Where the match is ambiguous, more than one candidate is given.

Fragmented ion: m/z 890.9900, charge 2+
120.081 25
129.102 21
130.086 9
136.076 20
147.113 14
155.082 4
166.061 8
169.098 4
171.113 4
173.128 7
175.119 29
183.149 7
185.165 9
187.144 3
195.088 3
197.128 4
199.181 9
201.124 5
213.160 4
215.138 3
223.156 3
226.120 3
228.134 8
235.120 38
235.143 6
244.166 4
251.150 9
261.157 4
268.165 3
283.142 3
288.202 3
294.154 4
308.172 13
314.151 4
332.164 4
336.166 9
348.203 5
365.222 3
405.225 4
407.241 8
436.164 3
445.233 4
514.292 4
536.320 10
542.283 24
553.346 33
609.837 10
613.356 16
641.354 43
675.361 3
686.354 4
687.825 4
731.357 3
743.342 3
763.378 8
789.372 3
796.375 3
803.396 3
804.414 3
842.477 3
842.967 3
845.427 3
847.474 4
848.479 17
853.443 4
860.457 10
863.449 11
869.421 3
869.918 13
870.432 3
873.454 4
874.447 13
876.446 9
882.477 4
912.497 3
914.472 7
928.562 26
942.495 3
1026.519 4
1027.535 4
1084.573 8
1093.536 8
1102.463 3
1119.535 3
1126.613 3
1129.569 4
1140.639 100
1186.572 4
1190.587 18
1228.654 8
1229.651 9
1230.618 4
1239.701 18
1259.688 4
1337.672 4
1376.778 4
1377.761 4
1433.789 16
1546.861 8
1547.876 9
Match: PHLGHVPDYLVPPALR
Chance of being right: 99%
Modified residues: none
Calculated monoisotopic mass: 1779.9784 Da
Precursor mass error: -7.3 ppm
Explained intensity: 56%
Species: Homo sapiens
Observed mass: 1779.965 Da
Order not shown by the fragments: P7-D8, Y9-L10, P12-A14
What each peak is: immonium Y = 136.08; internal PA = 169.10; internal LG = 171.11; y1 = 175.12; internal LV-CO = 185.17; internal GH = 195.09; internal VP = 197.13; internal LV = 213.16; internal HL-CO = 223.16; b2 = 235.12; internal HL = 251.15; y2 = 288.20; internal GHV = 294.15; internal HLG = 308.17; b3 = 348.20; b4 = 405.23; internal LGHV = 407.24; internal HLGH = 445.23; a5 = 514.29; y5-NH3 = 536.32; b5 = 542.28; y5 = 553.35; a6 = 613.36; b6 = 641.35; y15++ = 842.48; b8 = 853.44; p-NH3++ = 882.48; y8 = 928.56; b10 = 1129.57; y10 = 1140.64; b11 = 1228.65; b11 M+1 = 1229.65; y11 = 1239.70; y12 = 1376.78; y13 = 1433.79; y14 = 1546.86; y14 M+1 = 1547.88

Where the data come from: Sample origin: Homo sapiens. Conditions of this sample: run type: fraction series; strain: HEK293; material: cells; dose: 250 µg peptide; fraction: 06. The proteins were cleaved with trypsin. Fragment ions were generated by HCD.